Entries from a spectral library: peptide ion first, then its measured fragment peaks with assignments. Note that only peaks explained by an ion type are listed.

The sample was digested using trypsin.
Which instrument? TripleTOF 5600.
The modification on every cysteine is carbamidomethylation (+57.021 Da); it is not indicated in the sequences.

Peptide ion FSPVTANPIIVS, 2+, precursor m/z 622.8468
```
120.080: 222 (Imm-F)
205.116: 389 (y2+)
300.195: 222 (y3-H2O+)
438.270: 299 (int NPII)
528.340: 389 (y5+)
603.318: 556 (b6+)
717.343: 666 (b7+)
814.405: 111 (b8+)
814.471: 222 (y8+)
910.449: 111 (b9-NH3+)
927.475: 143 (b9+)
1040.574: 999 (b10+)
```
Probability correct: 99%

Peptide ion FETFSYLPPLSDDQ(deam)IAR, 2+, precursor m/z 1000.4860
```
277.117: 20 (b2+)
360.157: 22 (b3-H2O+)
378.166: 19 (b3+)
488.282: 20 (y4+)
507.226: 16 (b4-H2O+)
594.249: 16 (b5-H2O+)
603.314: 19 (y5+)
718.332: 10 (y6+)
757.320: 30 (b6-H2O+)
775.326: 35 (b6+)
805.363: 19 (y7+)
860.421: 38 (a7+)
870.403: 134 (b7-H2O+)
888.414: 164 (b7+)
985.463: 12 (b8+)
1015.501: 41 (y9+)
1094.553: 19 (y10-H2O+)
1112.561: 999 (y10+)
1225.642: 140 (y11+)
1388.711: 48 (y12+)
1475.741: 47 (y13+)
1999.966: 686 (precursor+)
```
Probability correct: 95%

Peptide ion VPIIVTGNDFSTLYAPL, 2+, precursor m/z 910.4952
```
120.082: 30 (Imm-F)
136.074: 51 (Imm-Y)
169.098: 21 (int AP)
229.155: 926 (y2+)
300.191: 206 (y3+)
310.214: 25 (b3+)
324.229: 42 (int PII)
423.295: 72 (b4+)
463.253: 49 (y4+)
522.369: 74 (b5+)
623.410: 29 (b6+)
1056.572: 71 (b10+)
1125.603: 78 (b11-H2O+)
1143.613: 32 (b11+)
1226.639: 153 (b12-H2O+)
1244.653: 93 (b12+)
1339.726: 137 (b13-H2O+)
1357.740: 218 (b13+)
1492.765: 47 (y14-H2O+)
1502.787: 46 (b14-H2O+)
1520.797: 327 (b14+)
1573.839: 93 (b15-H2O+)
1591.843: 999 (b15+)
1819.986: 236 (precursor+)
```
Probability correct: 90%
Could also be: VPLIVTGNDFSTLYAPL, 10%

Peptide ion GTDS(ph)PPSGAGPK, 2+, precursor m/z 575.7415
```
129.102: 60 (y1-H2O+)
159.076: 43 (b2+)
244.162: 77 (y2+)
256.091: 82 (b3-H2O+)
301.188: 169 (y3+)
343.121: 119 (b4-H3PO4+)
372.224: 76 (y4+)
390.209: 60 (y9-H3PO4++)
429.245: 109 (y5+)
447.724: 239 (y10-H3PO4++)
516.272: 157 (y6+)
526.758: 512 (precursor-H3PO4++)
566.740: 195 (precursor-H2O++)
613.327: 999 (y7+)
710.384: 440 (y8+)
752.318: 38 (b9-H3PO4+)
779.401: 107 (y9-H3PO4+)
877.377: 65 (y9+)
894.430: 223 (y10-H3PO4+)
906.397: 16 (b11-H3PO4+)
992.411: 38 (y10+)
```
Probability correct: 99%

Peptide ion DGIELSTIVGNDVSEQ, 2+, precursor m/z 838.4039
```
130.050: 247 (y1-NH3+)
147.075: 331 (y1+)
187.108: 55 (int VS)
258.109: 321 (y2-H2O+)
268.129: 82 (b3-H2O+)
276.122: 82 (y2+)
363.148: 223 (y3+)
415.184: 359 (b4+)
528.260: 138 (b5+)
577.246: 165 (y5+)
691.279: 137 (y6+)
698.348: 210 (b7-H2O+)
716.332: 165 (b7+)
748.315: 945 (y7+)
811.428: 522 (b8-H2O+)
829.414: 365 (b8+)
829.903: 165 (precursor-NH3++)
847.382: 999 (y8+)
910.492: 139 (b9-H2O+)
928.494: 640 (b9+)
960.468: 82 (y9+)
967.492: 110 (b10-H2O+)
1061.504: 120 (y10+)
1099.578: 82 (b11+)
1261.633: 137 (y12+)
1295.670: 55 (b13-H2O+)
1296.611: 82 (b13-NH3+)
1511.709: 82 (b15-H2O+)
```
Probability correct: 99%